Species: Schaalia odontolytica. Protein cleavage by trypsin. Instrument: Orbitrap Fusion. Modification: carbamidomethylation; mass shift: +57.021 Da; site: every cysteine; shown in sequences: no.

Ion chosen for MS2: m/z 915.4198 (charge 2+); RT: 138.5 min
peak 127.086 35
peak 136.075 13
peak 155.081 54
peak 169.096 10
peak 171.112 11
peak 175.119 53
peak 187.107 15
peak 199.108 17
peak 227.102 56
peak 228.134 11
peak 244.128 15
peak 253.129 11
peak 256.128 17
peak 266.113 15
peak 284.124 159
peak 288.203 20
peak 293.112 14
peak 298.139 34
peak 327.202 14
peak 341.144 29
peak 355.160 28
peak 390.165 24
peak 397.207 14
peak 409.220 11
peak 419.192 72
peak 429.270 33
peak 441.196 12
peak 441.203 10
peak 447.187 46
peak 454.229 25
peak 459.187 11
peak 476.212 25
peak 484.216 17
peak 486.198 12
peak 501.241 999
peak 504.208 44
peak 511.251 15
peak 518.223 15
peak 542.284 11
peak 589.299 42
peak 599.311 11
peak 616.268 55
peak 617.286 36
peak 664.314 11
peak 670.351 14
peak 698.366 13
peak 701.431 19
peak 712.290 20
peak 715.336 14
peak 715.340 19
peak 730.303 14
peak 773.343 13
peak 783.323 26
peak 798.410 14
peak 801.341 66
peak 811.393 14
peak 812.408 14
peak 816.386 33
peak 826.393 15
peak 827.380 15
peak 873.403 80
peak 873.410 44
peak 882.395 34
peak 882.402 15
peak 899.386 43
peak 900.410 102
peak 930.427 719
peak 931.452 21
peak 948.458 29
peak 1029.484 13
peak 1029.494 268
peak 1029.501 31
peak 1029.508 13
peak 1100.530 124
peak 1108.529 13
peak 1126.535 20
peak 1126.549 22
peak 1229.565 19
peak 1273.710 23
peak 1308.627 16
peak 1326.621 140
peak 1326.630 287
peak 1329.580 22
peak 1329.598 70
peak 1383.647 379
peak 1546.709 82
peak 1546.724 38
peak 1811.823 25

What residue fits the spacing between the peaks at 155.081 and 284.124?
Observed 129.043, residue mass 129.043, matched to glutamate (E).

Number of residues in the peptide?
The peptide is 19 residues long.

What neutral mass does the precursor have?
By the relation M = (m/z − 1.00728) × 2, M is 1828.825 Da.

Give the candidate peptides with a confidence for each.
GPEYGPEAVGGTVDPGGDR (prob. 0.99)

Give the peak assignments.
{"y1": 175.12, "y5": 501.24, "y6": 616.27, "y7": 715.34, "y8": 816.39, "y9": 873.40, "y10": 930.43, "y11": 1029.49, "y12": 1100.53, "y13": 1229.57, "y14": 1326.63, "y15": 1383.65, "y16": 1546.71, "b2": 155.08, "b3": 284.12, "b4": 447.19, "b5": 504.21, "b7": 730.30, "b8": 801.34, "b9": 900.41, "b14": 1329.60, "y5-17": 484.22, "y14-18": 1308.63, "b3-18": 266.11, "b5-18": 486.20, "b7-18": 712.29, "b8-18": 783.32, "b9-18": 882.40, "a2": 127.09, "a3": 256.13, "a4": 419.19, "a5": 476.21, "a8": 773.34, "int. AV": 171.11, "int. PE-28": 199.11, "int. PE": 227.10, "int. AVG": 228.13, "int. EY": 293.11, "int. PEA": 298.14, "int. GPEA": 355.16, "int. PEY": 390.17, "int. PEAV": 397.21, "int. PEAVG": 454.23, "int. PEAVGG": 511.25, "immonium Y": 136.08}